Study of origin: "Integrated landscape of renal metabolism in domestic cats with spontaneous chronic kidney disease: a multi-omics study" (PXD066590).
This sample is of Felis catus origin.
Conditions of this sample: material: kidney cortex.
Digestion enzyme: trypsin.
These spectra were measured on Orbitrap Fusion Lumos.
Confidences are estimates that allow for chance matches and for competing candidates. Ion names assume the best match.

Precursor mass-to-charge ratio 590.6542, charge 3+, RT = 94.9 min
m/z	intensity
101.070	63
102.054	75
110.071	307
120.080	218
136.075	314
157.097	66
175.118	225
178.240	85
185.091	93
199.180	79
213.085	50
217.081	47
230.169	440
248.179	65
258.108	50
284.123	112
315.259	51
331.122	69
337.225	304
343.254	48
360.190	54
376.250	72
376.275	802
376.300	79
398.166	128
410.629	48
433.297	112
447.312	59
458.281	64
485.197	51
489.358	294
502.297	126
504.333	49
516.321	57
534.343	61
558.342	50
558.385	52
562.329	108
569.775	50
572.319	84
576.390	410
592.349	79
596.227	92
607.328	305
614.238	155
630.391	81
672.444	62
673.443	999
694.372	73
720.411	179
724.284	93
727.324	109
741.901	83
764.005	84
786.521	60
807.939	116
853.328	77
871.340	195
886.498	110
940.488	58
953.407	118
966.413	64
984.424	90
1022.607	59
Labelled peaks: {"y1 +K[TMT6plex]": 376.275, "y2 +L": 489.358, "y3 +S": 576.390, "y4 +P": 673.443, "y4(2+)": 337.225, "y5 +L": 786.521, "y8(2+) +SEI": 558.342, "b2 +QE": 258.108, "b8": 871.340, "b9 +I": 984.424, "y3-H2O": 558.385, "b7-H2O": 724.284, "b8-H2O": 853.328, "b9-H2O": 966.413, "a1": 101.070, "internal PS-CO": 157.097, "internal PS": 185.091, "internal SE": 217.081, "internal EPG": 284.123, "internal ENS": 331.122, "internal PGEN": 398.166, "internal PGENS": 485.197, "internal PGENSE": 614.238, "immonium E": 102.054, "tag ion": 230.169}
Top candidate: QEPGENSEILPSLK[TMT6plex], 0.99
Modified residues: a TMT 6/10/11-plex tag on K14
Precursor error: -0.1 ppm
Share of listed intensity explained: 54%
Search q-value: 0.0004
Precursor neutral mass: 1768.941 Da
Order not shown by the fragments: Q1-E2, P3-N6, S7-E8